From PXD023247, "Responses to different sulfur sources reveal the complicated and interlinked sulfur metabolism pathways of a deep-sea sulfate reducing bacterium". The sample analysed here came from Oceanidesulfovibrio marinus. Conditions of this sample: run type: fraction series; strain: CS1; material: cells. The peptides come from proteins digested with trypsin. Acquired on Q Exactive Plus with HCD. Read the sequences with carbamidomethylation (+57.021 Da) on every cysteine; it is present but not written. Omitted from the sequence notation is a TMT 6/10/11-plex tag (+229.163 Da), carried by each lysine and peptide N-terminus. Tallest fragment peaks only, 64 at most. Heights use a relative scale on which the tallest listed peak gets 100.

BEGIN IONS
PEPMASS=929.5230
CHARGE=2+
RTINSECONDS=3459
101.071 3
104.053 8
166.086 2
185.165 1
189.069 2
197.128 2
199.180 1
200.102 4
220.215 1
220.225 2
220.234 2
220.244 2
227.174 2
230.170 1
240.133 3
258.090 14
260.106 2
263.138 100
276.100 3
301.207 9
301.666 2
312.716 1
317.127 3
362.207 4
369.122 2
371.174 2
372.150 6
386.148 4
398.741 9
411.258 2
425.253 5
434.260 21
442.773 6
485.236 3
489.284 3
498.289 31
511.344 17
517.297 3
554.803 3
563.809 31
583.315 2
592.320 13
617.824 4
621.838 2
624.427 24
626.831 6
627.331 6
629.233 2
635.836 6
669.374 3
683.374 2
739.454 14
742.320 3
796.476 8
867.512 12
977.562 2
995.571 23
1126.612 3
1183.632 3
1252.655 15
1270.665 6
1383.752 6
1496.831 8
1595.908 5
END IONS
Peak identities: 166.086 = y1, 263.138 = y2, 362.207 = y3, 301.207 = b1, 511.344 = b3, 624.427 = b4, 739.454 = b5, 796.476 = b6, 867.512 = b7, 995.571 = b8, 1126.612 = b9, 1183.632 = b10, 1270.665 = b11, 1383.752 = b12, 1496.831 = b13, 1595.908 = b14, 977.562 = b8-H2O, 1252.655 = b11-H2O, 189.069 = MG internal, 197.128 = VP internal, 199.180 = IL-CO internal, 200.102 = AQ internal, 227.174 = IL internal, 258.090 = MGS-H2O internal, 260.106 = QM internal, 276.100 = MGS internal, 317.127 = QMG internal, 372.150 = DGAQ internal, 101.071 = Imm-Q, 104.053 = Imm-M, 230.170 = tag ion
Peptide: APILDGAQMGSLLVPF
Est. probability: 99%
Monoisotopic mass: 1857.0273 Da
Precursor error: +2.2 ppm
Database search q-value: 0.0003
Source protein: Dissimilatory-type sulfite reductase subunit alpha (dsrA, A0A6P1ZMT0)
Taxon: Oceanidesulfovibrio marinus
Neutral mass: 1857.031 Da
Cleavage: one end was not made by the enzyme
Residues the ladder does not order: P2-I3